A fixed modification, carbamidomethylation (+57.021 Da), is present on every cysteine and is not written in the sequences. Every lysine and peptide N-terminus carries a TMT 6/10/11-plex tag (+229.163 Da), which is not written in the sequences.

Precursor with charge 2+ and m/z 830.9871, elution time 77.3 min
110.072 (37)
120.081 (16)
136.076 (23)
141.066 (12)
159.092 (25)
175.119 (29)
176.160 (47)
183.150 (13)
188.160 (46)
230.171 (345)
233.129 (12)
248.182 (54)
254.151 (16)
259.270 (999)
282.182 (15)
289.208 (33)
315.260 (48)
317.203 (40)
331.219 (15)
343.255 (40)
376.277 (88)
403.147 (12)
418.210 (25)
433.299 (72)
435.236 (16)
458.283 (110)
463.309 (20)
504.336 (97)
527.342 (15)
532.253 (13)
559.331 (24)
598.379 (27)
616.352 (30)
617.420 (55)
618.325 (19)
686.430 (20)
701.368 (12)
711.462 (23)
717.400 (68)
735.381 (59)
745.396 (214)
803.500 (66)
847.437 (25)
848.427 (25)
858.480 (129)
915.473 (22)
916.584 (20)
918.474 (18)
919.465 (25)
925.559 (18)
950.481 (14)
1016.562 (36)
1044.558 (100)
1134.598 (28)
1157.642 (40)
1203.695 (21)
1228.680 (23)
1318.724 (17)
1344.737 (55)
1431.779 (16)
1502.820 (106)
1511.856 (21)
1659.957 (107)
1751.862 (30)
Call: LDTGEIWIAGK
Match confidence: 0.99
Matched intensity: 44%; Cleavages seen: 10 of 10; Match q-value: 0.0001; Measured neutral mass: 1659.960 Da; Residues whose order the peaks leave open: none
Matched peaks: 230.171 (cleaved tag); 745.396 (b5); 858.480 (b6); 458.283 (b2); 1044.558 (b7); 504.336 (y3); 376.277 (y1); 433.299 (y2); 717.400 (a5); 803.500 (y5); 617.420 (y4); 315.260 (a1); 343.255 (b1); 1157.642 (b8); 1016.562 (a7); 616.352 (b4); 159.092 (imm(W)); 559.331 (b3); 1228.680 (b9); 1203.695 (y9); 916.584 (y6); 1318.724 (y10); 403.147 (internal-DTGE)

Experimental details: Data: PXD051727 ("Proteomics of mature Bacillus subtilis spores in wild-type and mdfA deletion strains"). The sample analysed here came from Bacillus subtilis PY79. The sample: strain: PY79; material: mature spores; extract: high pH reversed-phase peptide fraction; fraction: 5. The proteins underwent trypsin digestion. MS/MS acquired on Orbitrap Fusion.